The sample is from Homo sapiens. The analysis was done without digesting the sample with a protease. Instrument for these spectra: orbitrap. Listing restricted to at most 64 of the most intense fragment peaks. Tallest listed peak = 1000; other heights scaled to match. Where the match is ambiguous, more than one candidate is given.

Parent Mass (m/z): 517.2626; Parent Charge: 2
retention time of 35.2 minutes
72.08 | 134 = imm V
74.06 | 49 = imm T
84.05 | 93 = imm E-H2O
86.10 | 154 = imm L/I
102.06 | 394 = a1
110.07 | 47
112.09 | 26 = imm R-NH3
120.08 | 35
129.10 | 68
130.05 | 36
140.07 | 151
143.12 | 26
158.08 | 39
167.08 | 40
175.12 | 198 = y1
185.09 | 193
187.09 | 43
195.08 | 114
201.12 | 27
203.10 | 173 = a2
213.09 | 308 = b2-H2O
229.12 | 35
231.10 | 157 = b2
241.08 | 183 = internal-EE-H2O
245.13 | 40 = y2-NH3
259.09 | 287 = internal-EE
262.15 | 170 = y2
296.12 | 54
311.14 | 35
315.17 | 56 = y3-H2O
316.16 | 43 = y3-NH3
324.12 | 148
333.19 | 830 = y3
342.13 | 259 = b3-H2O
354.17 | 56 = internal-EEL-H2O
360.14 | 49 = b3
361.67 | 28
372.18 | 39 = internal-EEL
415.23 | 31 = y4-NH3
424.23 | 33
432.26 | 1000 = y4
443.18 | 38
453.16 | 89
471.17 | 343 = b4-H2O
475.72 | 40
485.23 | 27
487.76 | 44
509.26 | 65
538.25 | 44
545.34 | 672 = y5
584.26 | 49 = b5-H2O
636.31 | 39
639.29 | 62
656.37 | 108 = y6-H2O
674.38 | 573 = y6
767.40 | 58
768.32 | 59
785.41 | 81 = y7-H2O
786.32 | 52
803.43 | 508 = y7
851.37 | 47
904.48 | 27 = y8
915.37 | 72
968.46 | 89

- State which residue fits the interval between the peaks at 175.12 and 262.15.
  The spacing comes out at 87.03. That corresponds to serine (S), residue mass 87.03.

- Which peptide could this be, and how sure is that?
  ETEELVASR
Probability: 0.99
Competing matches: none close

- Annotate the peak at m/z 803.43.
  m/z 803.43: y7, the last 7 residues (EELVASR), charge 1+.

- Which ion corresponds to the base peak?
  m/z 432.26 represents y4, namely the last 4 residues (VASR), charge 1+.

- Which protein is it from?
  Guanine nucleotide exchange protein SMCR8 (SMCR8, Q8TEV9), residues 875 to 883.